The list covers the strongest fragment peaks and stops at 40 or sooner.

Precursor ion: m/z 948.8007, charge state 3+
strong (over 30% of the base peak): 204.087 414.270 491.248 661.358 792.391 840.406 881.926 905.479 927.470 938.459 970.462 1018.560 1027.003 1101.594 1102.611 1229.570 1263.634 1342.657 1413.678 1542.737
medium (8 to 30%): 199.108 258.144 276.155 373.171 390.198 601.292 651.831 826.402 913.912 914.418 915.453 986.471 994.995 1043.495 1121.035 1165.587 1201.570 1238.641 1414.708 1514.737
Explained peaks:
* 258.144 = y2-H2O
* 276.155 = y2
* 373.171 = y3-NH3
* 390.198 = y3
* 491.248 = y4
* 651.831 = y11++
* 792.391 = y7
* 840.406 = b15++
* 905.479 = y8
* 913.912 = b16++
* 914.418 = b16++ iso1
* 927.470 = p-CH4SO+++
* 970.462 = b17++
* 986.471 = b9
* 1018.560 = y9
* 1027.003 = b18++
* 1043.495 = b10
* 1101.594 = y10-CH4SO
* 1121.035 = b20++
* 1165.587 = y10
* 1229.570 = b11
* 1342.657 = b12
* 1514.737 = a14
* 1542.737 = b14
Peptide call: IAGC[+57.0215]IARDEGWLAEHM[+15.9949]LIMGLTNEK
Confidence in the match: 0.99
Mods: carbamidomethylation on C4 and oxidation on M16; Chemical formula: C122H198N34O38S3; Theoretical neutral mass: 2843.3768 Da; Mass error: +1.2 ppm; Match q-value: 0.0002; Protein match: phosphoenolpyruvate carboxykinase (GTP) (DPMN_174514, A0A9D4E6I1); Position in protein: 270-294; Neutral mass: 2843.380 Da; Residues whose order the peaks leave open: I1-E9, A13-E14, M19-G20, E24-K25

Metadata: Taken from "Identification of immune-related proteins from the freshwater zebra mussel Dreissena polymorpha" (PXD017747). Species: Dreissena polymorpha. Cleavage enzyme: trypsin. MS/MS acquired on Q Exactive HF.